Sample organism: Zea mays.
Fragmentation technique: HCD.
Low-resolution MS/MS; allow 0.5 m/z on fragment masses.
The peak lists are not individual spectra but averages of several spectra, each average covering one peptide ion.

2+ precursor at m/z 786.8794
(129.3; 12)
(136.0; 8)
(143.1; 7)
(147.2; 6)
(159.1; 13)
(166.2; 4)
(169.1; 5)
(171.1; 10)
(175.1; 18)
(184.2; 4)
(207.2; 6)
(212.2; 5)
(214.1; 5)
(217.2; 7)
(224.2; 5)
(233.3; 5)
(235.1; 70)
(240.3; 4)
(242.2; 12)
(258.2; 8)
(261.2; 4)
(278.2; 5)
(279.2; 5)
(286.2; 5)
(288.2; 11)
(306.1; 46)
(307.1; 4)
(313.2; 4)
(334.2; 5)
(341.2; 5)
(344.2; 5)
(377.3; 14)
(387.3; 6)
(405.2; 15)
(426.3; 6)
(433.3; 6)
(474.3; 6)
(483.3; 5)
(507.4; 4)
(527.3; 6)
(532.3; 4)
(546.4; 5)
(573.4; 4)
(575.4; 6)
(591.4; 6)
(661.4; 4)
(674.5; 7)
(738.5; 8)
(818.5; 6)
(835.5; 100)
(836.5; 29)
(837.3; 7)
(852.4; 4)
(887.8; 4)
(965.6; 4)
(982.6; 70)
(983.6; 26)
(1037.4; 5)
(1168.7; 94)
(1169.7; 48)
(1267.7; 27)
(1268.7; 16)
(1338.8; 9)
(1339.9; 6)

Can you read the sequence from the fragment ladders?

Since the precursor at m/z 786.8794 has charge 2+, its neutral mass is 1571.744 Da.

Reading from the C-terminal end, the y series starts at water plus a proton (19.018):
y1 175.1: +156.1 = R
y? 474.3: +299.2 = a mass that would fit L/I + W
y? 575.4: +101.1 = T
y? 738.5: +163.1 = Y
y? 835.5: +97.0 = P
y? 982.6: +147.1 = F
y? 1168.7: +186.1 = W
y? 1267.7: +99.0 = V
y? 1338.8: +71.1 = A
Last y ion to MH+: 234.0 = unidentified residues

With a proton (1.007) as the starting point, the b ladder from the N-terminus reads:
b? 235.1: +234.1 = unidentified residues
b? 306.1: +71.0 = A
b? 405.2: +99.1 = V
b? 591.4: +186.2 = W

Result: (234.1 Da)AVWFPYT(299.2 Da)R, incomplete where a mass is shown.

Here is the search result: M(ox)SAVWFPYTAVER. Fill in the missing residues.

234.1 = M(ox)S (calculated 234.067)
299.2 = AVE (calculated 299.148)
Its calculated mass is 1571.744 Da, and the precursor gives 1571.744.

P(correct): 99%
Peak labels: 136.0 [Imm-Y]; 159.1 [Imm-W]; 175.1 [y1+]; 207.2 [a2+]; 217.2 [b2-H2O+]; 235.1 [b2+]; 278.2 [a3+]; 286.2 [y2-H2O+]; 288.2 [b3-H2O+]; 306.1 [b3+]; 377.3 [a4+]; 387.3 [b4-H2O+]; 405.2 [b4+]; 474.3 [y4+]; 573.4 [b5-H2O+]; 575.4 [y5+]; 591.4 [b5+]; 738.5 [y6+]; 818.5 [y7-NH3+]; 835.5 [y7+]; 836.5 [y7+ isotope]; 965.6 [y8-NH3+]; 982.6 [y8+]; 983.6 [y8+ isotope]; 1168.7 [y9+]; 1169.7 [y9+ isotope]; 1267.7 [y10+]; 1268.7 [y10+ isotope]; 1338.8 [y11+]; 1339.9 [y11+ isotope]